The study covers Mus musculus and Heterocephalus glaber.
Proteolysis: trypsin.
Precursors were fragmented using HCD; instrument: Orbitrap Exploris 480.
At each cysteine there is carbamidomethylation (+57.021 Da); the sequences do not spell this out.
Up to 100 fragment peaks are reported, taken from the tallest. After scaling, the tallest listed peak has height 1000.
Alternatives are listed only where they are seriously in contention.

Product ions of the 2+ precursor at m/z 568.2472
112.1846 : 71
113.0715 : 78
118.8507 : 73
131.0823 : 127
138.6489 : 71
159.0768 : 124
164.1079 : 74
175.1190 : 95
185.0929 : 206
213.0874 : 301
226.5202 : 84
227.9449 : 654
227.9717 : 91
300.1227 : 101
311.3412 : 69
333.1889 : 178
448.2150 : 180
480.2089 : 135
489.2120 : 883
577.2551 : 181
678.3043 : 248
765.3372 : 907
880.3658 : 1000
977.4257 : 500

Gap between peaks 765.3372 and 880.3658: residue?
Peak-to-peak difference 115.0286; matches aspartate (D), residue mass 115.0269.

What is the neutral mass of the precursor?
1134.480 Da. Working: subtract the proton mass 1.00728 from the m/z, then multiply by 2.

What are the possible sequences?
GTPDSTEDASR
Probability correct: 99%
Also possible: none close

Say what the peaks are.
131.0823 a2 | 159.0768 b2 | 175.1190 y1 | 185.0929 int(PD-CO) | 213.0874 int(PD) | 333.1889 y3 | 448.2150 y4 | 480.2089 y9-H2O++ | 489.2120 y9++ | 577.2551 y5 | 678.3043 y6 | 765.3372 y7 | 880.3658 y8 | 977.4257 y9